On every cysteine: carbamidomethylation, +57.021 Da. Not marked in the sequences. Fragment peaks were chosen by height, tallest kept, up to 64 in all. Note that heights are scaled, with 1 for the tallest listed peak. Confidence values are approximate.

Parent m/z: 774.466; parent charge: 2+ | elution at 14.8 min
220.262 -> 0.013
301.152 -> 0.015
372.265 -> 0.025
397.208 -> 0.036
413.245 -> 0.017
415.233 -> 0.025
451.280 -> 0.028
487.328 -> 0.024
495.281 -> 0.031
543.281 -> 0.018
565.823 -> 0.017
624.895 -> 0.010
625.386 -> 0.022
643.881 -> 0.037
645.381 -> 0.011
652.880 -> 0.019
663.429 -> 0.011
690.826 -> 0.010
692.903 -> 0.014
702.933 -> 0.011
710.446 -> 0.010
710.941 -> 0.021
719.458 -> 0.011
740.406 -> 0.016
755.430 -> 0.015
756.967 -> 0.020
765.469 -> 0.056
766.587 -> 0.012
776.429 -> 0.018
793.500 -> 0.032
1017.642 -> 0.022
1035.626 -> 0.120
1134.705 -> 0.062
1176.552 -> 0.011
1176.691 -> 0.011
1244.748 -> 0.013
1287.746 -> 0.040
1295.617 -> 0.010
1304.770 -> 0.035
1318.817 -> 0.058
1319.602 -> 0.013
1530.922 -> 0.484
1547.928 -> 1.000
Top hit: QTALVELLK(+43.01)HKPK, probability 75% / QTALVELLKHK(+43.01)PK, probability 10%
Same sequence; the site is what is uncertain.
Precursor neutral mass: 1546.917 Da
Explained peaks (best match):
b3 301.152
y3 372.265
b4-NH3 397.208
b11-H2O 2+ 643.881
b11 2+ 652.880
b12-NH3 2+ 692.903
y12 2+ 710.446
b7 755.430
parent-H2O 2+ 765.469
y6 793.500
y8 1035.626
y9 1134.705
b10 1176.691
b11-NH3 1287.746
b11 1304.770
y11 1318.817
parent 1547.928

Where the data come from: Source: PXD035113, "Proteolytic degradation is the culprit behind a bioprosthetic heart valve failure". Source organism: Homo sapiens. Proteins were digested with trypsin. The spectra were recorded on maXis.